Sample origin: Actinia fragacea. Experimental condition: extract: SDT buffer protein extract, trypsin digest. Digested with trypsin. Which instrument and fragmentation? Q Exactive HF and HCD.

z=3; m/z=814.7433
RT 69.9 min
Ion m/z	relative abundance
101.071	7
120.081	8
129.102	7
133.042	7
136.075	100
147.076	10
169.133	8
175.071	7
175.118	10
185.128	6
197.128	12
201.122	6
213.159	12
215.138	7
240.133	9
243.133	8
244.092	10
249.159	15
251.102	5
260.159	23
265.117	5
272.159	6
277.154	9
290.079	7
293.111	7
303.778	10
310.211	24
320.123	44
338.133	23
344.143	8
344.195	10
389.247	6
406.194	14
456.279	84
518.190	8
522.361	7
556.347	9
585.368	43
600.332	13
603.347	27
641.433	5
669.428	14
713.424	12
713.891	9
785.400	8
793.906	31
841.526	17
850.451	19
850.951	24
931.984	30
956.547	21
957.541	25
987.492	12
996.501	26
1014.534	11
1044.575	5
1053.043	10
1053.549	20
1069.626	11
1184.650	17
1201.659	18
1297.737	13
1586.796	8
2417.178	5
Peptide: SSYLEYLC[Carbamidomethyl]ELDIDKQPVTIR - 99%
Modifications: carbamidomethylation on C8; Error: -2.8 ppm; Intensity explained: 66%; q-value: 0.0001; Source protein: Pyruvate kinase (LOC116300021, A0A6P8I9C5); Precursor neutral mass: 2441.208 Da; Specificity: one end was not made by the enzyme
Fragment annotation: {"175.118": "y1", "389.247": "y3", "585.368": "y5", "713.424": "y6", "841.526": "y7", "956.547": "y8", "1069.626": "y9", "1184.650": "y10", "1297.737": "y11", "713.891": "y12(2+)", "1586.796": "y13", "793.906": "y13(2+)", "850.451": "y14(2+)", "931.984": "y15(2+)", "996.501": "y16(2+)", "1053.043": "y17(2+)", "175.071": "b2", "338.133": "b3", "785.400": "y13-17(2+)", "987.492": "y16-18(2+)", "320.123": "b3-18", "147.076": "a2", "169.133": "int(PV-28)", "197.128": "int(PV)", "201.122": "int(VT)", "215.138": "int(TI)", "243.133": "int(LE)", "249.159": "int(YL-28)", "251.102": "int(SY)", "265.117": "int(EY-28)", "277.154": "int(YL)", "290.079": "int(C[Carbamidomethyl]E)", "293.111": "int(EY)", "344.143": "int(DID)", "406.194": "int(YLE)", "518.190": "int(C[Carbamidomethyl]ELD)", "101.071": "imm. Q", "133.042": "imm. C(cam)", "136.075": "imm. Y", "850.951": "y14(2+) iso1", "1053.549": "y17(2+) iso1"}